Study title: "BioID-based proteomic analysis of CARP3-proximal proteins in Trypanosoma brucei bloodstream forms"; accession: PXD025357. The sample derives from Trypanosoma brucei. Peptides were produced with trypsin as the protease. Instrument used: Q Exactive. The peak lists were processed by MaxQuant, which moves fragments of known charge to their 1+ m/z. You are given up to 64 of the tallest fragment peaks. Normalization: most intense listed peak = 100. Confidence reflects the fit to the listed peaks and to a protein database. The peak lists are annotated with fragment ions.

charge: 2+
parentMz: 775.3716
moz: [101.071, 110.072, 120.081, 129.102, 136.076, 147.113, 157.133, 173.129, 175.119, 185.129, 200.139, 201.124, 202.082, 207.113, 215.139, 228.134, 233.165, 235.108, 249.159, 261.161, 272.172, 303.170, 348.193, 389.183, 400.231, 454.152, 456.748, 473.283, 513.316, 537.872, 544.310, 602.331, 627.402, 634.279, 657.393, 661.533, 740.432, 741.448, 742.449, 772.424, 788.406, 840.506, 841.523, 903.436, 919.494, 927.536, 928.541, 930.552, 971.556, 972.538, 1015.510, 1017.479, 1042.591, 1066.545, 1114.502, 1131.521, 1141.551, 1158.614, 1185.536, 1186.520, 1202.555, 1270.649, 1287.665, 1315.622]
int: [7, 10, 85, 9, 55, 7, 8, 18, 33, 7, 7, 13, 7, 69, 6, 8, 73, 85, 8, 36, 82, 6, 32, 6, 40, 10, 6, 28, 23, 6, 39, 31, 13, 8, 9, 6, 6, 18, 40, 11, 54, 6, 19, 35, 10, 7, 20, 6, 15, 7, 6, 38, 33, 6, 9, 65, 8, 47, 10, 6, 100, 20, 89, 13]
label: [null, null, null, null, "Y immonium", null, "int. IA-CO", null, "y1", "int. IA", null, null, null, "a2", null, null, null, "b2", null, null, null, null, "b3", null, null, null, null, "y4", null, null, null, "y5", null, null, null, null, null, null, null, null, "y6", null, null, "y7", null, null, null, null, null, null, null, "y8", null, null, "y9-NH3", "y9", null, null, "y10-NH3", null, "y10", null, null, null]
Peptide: AYIANNDWENALR 0.99
Calculated mass: 1548.7321 Da
Error: -2.2 ppm
Order taken from the database: A1-Y2, N10-L12